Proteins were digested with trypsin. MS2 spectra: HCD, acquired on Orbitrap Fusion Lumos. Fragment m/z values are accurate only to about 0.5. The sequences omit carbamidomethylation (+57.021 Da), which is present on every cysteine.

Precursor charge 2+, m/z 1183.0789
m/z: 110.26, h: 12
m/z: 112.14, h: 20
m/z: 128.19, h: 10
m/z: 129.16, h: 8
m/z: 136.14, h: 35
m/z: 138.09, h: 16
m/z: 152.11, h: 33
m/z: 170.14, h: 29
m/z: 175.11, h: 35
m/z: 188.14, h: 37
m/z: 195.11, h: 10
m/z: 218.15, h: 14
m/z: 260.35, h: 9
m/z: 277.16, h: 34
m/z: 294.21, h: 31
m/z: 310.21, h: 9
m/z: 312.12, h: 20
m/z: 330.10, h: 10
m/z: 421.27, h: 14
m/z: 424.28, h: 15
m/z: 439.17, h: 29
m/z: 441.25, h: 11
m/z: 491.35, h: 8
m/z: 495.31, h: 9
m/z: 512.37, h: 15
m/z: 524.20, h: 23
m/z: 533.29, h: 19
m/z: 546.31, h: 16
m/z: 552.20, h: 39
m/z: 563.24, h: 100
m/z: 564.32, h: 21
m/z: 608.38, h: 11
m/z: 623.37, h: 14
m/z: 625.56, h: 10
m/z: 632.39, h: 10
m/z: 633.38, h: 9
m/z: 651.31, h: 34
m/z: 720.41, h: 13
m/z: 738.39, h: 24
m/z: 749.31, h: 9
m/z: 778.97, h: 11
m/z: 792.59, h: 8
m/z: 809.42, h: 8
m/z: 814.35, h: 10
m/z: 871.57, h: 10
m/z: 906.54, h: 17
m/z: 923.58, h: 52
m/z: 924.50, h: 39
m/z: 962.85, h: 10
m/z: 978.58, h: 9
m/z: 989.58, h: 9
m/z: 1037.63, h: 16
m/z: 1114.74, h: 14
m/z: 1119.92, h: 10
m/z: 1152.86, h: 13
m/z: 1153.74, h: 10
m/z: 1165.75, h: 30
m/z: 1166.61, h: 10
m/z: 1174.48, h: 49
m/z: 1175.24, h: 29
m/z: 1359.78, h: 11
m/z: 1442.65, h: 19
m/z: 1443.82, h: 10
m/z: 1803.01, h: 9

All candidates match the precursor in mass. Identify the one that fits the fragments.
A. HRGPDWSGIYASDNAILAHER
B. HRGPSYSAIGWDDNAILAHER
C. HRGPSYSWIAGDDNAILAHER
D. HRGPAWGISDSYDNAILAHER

Answer: A
Matches among the b and y ions: 17 for A, 14 for B, 14 for C and 13 for D.

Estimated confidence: very strong
Assigned peaks: 175.11 y(1), 441.25 y(3), 512.37 y(4), 738.39 y(6), 809.42 y(7), 923.58 y(8), 1359.78 y(12), 1803.01 y(16), 1114.74 y(20)(2+), 294.21 b(2), 563.24 b(5), 749.31 b(6), 1442.65 b(13), 778.97 b(14)(2+), 814.35 b(15)(2+), 424.28 y(3)-17, 495.31 y(4)-17, 608.38 y(5)-17, 720.41 y(6)-18, 906.54 y(8)-17, 277.16 b(2)-17, 546.31 b(5)-17, 989.58 b(9)-17, 978.58 a(9), 1174.48 parent-18(2+), 136.14 imm. Y, 564.32 b(5) iso1, 924.50 y(8) iso1, 1443.82 b(13) iso1